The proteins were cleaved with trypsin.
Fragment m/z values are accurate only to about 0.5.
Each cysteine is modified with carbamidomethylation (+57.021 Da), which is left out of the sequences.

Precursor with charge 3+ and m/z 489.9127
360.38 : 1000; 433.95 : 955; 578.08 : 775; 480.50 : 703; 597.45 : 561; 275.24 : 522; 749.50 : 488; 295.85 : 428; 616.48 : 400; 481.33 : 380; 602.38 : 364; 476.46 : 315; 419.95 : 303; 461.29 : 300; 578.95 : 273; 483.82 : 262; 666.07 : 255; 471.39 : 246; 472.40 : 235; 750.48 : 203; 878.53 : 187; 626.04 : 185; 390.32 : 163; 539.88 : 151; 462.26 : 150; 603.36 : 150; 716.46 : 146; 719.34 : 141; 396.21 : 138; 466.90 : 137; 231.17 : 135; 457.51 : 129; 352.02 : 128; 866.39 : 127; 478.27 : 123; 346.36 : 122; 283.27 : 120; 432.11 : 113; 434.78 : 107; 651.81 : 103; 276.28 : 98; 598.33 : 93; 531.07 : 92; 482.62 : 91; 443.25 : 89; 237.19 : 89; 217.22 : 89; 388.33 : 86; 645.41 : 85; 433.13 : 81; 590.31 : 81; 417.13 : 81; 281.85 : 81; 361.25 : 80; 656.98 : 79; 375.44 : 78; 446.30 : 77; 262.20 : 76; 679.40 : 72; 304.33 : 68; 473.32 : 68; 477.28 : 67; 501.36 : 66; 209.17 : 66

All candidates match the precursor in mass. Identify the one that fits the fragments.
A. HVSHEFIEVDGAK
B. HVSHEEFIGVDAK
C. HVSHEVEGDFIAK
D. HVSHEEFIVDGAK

D (HVSHEEFIVDGAK).

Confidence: 99%
Peak annotations: 209.17 a2, 231.17 b4²⁺, 237.19 b2, 275.24 y3, 295.85 b5²⁺, 360.38 b6²⁺, 375.44 y7²⁺, 390.32 y4, 433.95 b7²⁺, 443.25 b4-H2O, 461.29 b4, 539.88 b9²⁺, 590.31 b5, 597.45 b10²⁺, 602.38 y6, 603.36 y6+i, 616.48 y11²⁺, 626.04 b11²⁺, 656.98 y12-H2O²⁺, 666.07 y12²⁺, 719.34 b6, 749.50 y7, 750.48 y7+i, 866.39 b7, 878.53 y8